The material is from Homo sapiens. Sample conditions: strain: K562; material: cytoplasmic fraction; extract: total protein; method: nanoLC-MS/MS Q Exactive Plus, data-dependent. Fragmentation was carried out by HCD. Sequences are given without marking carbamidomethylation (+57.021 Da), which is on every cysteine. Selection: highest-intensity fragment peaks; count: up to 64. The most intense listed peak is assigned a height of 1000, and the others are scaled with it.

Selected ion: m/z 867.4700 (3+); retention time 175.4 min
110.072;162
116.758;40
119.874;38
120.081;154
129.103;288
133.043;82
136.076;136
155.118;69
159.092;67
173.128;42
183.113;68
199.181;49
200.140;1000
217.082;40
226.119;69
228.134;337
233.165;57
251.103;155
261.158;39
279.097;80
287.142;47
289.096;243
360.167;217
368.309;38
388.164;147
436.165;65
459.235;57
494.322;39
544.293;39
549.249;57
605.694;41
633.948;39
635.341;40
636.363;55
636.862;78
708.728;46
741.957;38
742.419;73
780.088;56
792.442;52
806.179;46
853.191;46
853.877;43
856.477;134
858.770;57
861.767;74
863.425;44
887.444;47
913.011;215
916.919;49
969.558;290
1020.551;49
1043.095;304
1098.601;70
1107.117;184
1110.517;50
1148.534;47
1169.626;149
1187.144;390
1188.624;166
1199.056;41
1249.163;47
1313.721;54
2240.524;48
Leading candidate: NICQFLLEVGIVKEEQLKVHGF, probability 0.90
Elemental formula: C119H190N30O33S | Precursor error: +1.9 ppm | Cleavages seen: 10 of 21 | Source protein: Eukaryotic translation initiation factor 1b (EIF1B, O60739) | Residues the ladder does not order: N1-I2, E8-V9, G10-I11, V12-K18, H20-F22
Ions assigned: 360.167 = y3, 459.235 = y4, 1313.721 = y11, 742.419 = y13++, 856.477 = y15++, 913.011 = y16++, 969.558 = y17++, 1043.095 = y18++, 1107.117 = y19++, 1187.144 = y20++, 228.134 = b2, 388.164 = b3, 1098.601 = y19-NH3++, 200.140 = a2, 233.165 = int(FL-CO), 261.158 = int(FL), 289.096 = int(CQ), 436.165 = int(CQF), 549.249 = int(ICQF), 110.072 = immonium H, 120.081 = immonium F, 133.043 = immonium C(cam)